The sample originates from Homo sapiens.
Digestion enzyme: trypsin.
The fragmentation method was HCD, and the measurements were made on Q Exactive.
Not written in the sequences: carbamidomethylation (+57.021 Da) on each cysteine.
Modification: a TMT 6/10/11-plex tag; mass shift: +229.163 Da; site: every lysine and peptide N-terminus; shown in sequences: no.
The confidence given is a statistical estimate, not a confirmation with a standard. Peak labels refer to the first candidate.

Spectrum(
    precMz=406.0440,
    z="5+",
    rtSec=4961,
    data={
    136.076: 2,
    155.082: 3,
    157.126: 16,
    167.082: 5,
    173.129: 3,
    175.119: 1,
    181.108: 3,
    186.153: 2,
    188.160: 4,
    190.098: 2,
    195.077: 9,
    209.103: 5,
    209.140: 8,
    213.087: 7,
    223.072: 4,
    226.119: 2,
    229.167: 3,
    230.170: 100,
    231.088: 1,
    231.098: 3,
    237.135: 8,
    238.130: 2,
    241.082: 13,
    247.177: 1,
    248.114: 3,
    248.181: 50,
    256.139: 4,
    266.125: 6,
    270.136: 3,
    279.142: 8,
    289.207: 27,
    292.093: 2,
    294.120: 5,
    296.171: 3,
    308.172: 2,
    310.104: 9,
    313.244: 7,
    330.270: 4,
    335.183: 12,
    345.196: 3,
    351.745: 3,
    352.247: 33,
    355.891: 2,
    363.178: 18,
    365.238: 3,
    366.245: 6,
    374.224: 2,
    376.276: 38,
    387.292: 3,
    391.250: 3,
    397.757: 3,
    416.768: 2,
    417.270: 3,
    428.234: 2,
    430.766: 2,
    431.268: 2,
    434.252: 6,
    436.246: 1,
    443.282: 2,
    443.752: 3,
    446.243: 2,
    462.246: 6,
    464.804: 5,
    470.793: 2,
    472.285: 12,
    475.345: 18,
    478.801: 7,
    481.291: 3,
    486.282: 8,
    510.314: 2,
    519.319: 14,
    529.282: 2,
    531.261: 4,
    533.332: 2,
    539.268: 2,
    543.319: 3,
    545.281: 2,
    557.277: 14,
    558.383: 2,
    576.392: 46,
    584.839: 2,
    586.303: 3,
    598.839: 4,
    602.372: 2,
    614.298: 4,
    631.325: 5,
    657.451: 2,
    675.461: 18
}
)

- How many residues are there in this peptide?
  Peptide length = 13 residues.

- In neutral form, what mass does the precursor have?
  That works out to 2025.184 Da: (m/z − 1.00728) × 5.

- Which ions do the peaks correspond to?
  y(1) (376.276) | y(2) (475.345) | y(3) (576.392) | y(4) (675.461) | y(7)++ (470.793) | y(8)++ (519.319) | y(3)-H2O (558.383) | y(4)-H2O (657.451) | y(5)-H2O++ (397.757) | y(8)-H2O++ (510.314) | b(3)-H2O (557.277) | b(4)-H2O (614.298) | b(5)-H2O++ (486.282) | b(8)-H2O++ (598.839) | internal-PGA (226.119) | internal-GAH (266.125) | internal-AHV (308.172) | internal-PGAH (363.178) | internal-PGAHV (462.246) | cleaved tag (230.170)

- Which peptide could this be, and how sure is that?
  1. EESGKPGAHVTVK [98%]